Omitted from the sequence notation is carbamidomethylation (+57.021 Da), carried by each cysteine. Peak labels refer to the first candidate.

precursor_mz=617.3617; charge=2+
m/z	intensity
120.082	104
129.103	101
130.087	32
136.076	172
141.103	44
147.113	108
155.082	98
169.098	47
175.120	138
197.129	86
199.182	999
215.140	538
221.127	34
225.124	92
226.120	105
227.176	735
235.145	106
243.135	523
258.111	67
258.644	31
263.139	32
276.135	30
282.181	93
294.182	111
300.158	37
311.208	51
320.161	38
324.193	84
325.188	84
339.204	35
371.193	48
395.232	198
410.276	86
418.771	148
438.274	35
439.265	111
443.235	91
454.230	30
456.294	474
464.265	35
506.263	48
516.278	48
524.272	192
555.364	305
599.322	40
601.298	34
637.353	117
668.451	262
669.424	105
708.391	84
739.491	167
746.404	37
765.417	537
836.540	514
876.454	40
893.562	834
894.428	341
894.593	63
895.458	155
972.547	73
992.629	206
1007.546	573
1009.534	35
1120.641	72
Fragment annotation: y1 +K at 147.113, y2 +F at 294.182, y3 +T at 395.232, y4 +E at 524.272, y5 +I at 637.353, y6 +A at 708.391, y7 +G at 765.417, y9 +LE at 1007.546, y10 +L at 1120.641, b2 +LL at 227.176, y1-H2O at 129.103, y1-NH3 at 130.087, y4-H2O at 506.263, y8-H2O at 876.454, a2 at 199.182, internal EGA at 258.111, internal LEG at 300.158, internal LEGA at 371.193, imm(F) at 120.082
Peptide: LLLEGAIETFK (firm, 99%)
Calculated mass: 1232.7016 Da
Precursor mass error: +5.8 ppm
Share of listed intensity explained: 39%
Bond coverage: 9 of 10
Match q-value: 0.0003
Measured neutral mass: 1232.709 Da
Residues whose order the peaks leave open: L3-E4

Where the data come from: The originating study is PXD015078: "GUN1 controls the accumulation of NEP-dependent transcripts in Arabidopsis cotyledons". Sample source (organism): Arabidopsis thaliana. Recorded for this sample: strain: Col-0; genotype: wild type; material: seedlings (cotyledons); treatment: none (no lincomycin); time: 6 days after sowing; extract: soluble protein fraction. The peptides come from proteins digested with trypsin. Run on Q Exactive.